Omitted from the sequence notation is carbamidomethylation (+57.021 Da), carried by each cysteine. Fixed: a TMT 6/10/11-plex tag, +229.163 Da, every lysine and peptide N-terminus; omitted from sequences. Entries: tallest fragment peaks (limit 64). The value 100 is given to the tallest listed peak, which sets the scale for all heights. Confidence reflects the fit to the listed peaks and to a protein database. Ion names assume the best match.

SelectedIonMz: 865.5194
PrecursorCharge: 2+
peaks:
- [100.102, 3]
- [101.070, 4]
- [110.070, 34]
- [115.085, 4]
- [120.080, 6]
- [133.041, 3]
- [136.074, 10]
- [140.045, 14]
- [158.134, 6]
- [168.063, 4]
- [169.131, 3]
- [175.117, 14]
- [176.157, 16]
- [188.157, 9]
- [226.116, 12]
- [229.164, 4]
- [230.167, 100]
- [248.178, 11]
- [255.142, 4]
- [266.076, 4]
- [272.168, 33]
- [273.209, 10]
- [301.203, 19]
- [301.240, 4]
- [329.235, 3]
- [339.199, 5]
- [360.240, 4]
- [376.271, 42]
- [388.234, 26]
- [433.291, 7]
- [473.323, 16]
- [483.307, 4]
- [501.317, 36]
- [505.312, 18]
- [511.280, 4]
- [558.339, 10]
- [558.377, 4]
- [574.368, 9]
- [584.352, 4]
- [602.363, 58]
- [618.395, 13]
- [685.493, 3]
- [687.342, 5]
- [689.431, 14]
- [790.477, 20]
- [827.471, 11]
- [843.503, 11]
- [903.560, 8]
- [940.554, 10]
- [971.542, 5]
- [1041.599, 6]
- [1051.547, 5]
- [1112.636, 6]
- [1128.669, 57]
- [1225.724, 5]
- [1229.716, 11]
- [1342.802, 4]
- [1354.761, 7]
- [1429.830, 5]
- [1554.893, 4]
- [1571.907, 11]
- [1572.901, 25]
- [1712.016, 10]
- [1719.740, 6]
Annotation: 376.27 = y_1 +K; 505.31 = y_2 +E; 618.40 = y_3 +L; 689.43 = y_4 +A; 790.48 = y_5 +T; 903.56 = y_6 +I; 1128.67 = y_8 +PQ; 1229.72 = y_9 +T; 1342.80 = y_10 +L; 1429.83 = y_11 +S; 301.20 = b_1 +A; 388.23 = b_2 +S; 501.32 = b_3 +L; 602.36 = b_4 +T; 827.47 = b_6 +PQ; 940.55 = b_7 +I; 1041.60 = b_8 +T; 1112.64 = b_9 +A; 1225.72 = b_10 +L; 1354.76 = b_11 +E; 483.31 = b_3-H2O; 584.35 = b_4-H2O; 273.21 = a_1; 360.24 = a_2; 473.32 = a_3; 574.37 = a_4; 226.12 = int PQ; 339.20 = int PQI; 511.28 = int PQITA; 101.07 = immonium Q; 230.17 = intact tag
Match: ASLTPQITALEK
Reliability: almost certain
Matched intensity: 65%
Cleavages seen: 10 of 11
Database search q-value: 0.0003
Organism: Nematostella vectensis
Observed mass: 1729.024 Da
Residues whose order the peaks leave open: P5-Q6

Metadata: The sample was sourced from Nematostella vectensis. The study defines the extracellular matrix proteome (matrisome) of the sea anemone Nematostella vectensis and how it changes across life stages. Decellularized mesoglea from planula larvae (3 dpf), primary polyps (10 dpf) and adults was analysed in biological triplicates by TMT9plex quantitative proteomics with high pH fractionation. Conditions of this sample: material: decellularized mesoglea (extracellular matrix). Proteolytic enzyme: trypsin. What were the spectra measured on? Q Exactive.